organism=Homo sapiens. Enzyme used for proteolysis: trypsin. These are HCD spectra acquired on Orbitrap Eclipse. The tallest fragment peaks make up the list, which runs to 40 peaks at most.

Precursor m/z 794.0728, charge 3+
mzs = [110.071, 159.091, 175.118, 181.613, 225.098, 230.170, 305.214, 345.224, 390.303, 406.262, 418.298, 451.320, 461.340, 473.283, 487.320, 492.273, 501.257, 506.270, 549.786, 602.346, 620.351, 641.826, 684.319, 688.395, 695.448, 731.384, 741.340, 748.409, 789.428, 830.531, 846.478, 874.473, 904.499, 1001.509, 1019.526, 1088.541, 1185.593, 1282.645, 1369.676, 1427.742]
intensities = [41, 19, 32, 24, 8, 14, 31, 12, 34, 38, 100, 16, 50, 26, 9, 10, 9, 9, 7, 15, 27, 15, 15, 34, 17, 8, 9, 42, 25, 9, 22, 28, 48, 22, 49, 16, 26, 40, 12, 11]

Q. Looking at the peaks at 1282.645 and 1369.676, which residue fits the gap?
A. The residue matching the gap of 87.031 is serine (S), residue mass 87.032.

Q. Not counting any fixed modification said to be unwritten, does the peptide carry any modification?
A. Yes. Reportable: a TMTpro tag on the N-terminus.

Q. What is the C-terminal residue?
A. Arginine, symbol R.

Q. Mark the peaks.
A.
110.071  imm. H
159.091  imm. W
175.118  y1
305.214  cleaved tag
406.262  b1
501.257  y8(2+)
506.270  b7(2+)
549.786  b8(2+)
641.826  y11(2+)
688.395  b5
789.428  y6
846.478  a6
874.473  b6
1001.509  y8
1088.541  y9
1185.593  y10
1282.645  y11
1369.676  y12

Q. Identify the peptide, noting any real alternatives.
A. [+304.2071]-TPAGGWHSPPSPDMQELLR
Match probability: 0.99

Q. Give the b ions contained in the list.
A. b1, b5, b6, b7 and b8.

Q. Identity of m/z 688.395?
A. At m/z 688.395: b5, corresponding to the first 5 residues (TPAGG), charge 1+.